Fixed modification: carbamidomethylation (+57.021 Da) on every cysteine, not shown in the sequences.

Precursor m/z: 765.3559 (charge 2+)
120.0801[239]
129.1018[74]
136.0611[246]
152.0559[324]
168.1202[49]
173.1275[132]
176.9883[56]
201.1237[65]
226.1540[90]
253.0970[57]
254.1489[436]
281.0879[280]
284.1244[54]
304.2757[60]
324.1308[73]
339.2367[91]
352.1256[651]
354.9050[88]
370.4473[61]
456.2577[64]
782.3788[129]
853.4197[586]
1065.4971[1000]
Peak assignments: 782.3788 y6 | 853.4197 y7 | 1065.4971 y9 | 281.0879 b2 | 352.1256 b3 | 254.1489 b3-H3PO4 | 253.0970 a2 | 324.1308 a3 | 284.1244 int PDA | 120.0801 Imm-F
Candidate: S(ph)LAIPDAPAFYER
Match confidence: 90%
PTMs: phosphorylation on S1
Precursor mass error: +0.6 ppm
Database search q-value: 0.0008
Species: Homo sapiens

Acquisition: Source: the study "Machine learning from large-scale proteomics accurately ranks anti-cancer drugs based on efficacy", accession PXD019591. Material from Homo sapiens was analysed. The sample: material: cancer cell line. Peptides were generated by digestion with trypsin. The instrument in this experiment was Q Exactive Plus.